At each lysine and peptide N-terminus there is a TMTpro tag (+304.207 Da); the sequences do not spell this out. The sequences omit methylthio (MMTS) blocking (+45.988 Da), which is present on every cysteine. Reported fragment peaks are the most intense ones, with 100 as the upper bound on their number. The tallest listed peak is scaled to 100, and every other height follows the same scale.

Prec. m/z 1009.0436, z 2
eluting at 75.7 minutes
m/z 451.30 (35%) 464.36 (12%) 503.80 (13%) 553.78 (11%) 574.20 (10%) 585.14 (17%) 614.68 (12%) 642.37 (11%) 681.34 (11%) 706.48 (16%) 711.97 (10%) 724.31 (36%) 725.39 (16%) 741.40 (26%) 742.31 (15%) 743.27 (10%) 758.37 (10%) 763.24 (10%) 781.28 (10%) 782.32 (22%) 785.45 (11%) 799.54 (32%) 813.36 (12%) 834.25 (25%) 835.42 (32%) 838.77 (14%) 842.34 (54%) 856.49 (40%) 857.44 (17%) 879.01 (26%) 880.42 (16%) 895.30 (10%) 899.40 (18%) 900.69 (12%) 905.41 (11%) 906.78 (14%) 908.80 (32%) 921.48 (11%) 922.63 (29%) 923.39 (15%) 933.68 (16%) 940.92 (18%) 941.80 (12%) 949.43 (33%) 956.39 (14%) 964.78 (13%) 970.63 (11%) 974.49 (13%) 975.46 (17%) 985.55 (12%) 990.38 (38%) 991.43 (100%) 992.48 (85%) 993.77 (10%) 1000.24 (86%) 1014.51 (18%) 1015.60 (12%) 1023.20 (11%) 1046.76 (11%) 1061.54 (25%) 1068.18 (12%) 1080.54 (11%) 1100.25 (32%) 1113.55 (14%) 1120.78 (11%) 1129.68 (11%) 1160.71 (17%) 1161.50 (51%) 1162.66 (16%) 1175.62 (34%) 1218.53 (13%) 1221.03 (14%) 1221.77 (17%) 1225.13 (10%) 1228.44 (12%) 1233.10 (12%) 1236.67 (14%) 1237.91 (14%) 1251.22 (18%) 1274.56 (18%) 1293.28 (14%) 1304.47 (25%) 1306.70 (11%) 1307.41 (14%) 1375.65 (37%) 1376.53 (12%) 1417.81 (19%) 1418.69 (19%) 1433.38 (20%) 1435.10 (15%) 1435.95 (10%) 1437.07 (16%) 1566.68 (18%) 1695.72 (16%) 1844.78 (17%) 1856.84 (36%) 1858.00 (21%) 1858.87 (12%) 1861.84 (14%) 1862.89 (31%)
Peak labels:
451.30  y1+
842.34  y4+
1014.51  y6+
1161.50  y7+
1274.56  y8+
1375.65  y9+
813.36  y11++
642.37  b3+
856.49  b5+
1175.62  b8+
1417.81  b10+
1566.68  b11+
985.55  b6-H2O+
1000.24  precursor-H2O++
857.44  b5+ M+1
1015.60  y6+ M+1
1162.66  y7+ M+1
1376.53  y9+ M+1
1418.69  b10+ M+1
Plausible peptides:
  SLHTLFGDELCK (confidence 0.99)
Mods: only the fixed ones | Formula: C77[13C]14H147N17[15N]4O25S2 | Calculated monoisotopic mass: 2016.0669 Da | Error: +2.8 ppm | Matched intensity: 26% | Bond coverage: 8 of 11 | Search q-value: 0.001 | Organism: Bos taurus | Precursor neutral mass: 2016.073 Da

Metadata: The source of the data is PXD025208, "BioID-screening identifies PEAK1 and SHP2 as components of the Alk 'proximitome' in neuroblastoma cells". Derived from Homo sapiens. Cleavage enzyme: trypsin. Instrument: Orbitrap Fusion Lumos; fragmentation: CID. Fragment masses are of low resolution, good to about 0.5 m/z.